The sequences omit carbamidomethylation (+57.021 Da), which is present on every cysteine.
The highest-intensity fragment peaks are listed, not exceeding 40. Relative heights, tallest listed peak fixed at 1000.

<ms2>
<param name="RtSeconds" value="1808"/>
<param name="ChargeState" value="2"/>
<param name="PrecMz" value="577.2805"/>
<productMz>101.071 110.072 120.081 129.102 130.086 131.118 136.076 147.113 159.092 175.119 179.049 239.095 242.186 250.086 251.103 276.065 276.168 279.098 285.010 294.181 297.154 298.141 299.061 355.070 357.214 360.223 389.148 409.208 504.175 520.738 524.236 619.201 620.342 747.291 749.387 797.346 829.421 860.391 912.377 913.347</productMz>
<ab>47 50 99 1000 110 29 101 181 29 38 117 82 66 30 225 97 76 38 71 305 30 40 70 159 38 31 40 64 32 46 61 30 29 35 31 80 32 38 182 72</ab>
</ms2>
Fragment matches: {"147.113": "y1 +K", "294.181": "y2 +F", "409.208": "y3 +D", "524.236": "y4 +D", "797.346": "y6 +CI", "912.377": "y7 +D", "520.738": "y8^2 +K", "242.186": "b2 +LK", "357.214": "b3 +D", "860.391": "b7", "129.102": "y1-H2O", "130.086": "y1-NH3", "389.148": "internal DCI", "504.175": "internal DCID", "120.081": "immonium F"}
Ranked matches:
* LKDCIDDFK (high, 99%)
Formula: C50H80N12O17S; Calculated monoisotopic mass: 1152.5485 Da; Mass error: -1.8 ppm; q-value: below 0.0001; Protein: AAA+ ATPase domain-containing protein (CHLRE_16g685450v5, A0A2K3CUR8); Position in protein: 893-901; Order taken from the database: C4-I5

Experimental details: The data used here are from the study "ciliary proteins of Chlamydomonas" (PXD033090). The sample was obtained from Chlamydomonas reinhardtii. The sample: strain: 21gr (CC-1690, mt+); genotype: wild type; material: cilia. Proteins were digested with trypsin. MS2 spectra: HCD, acquired on Q Exactive HF.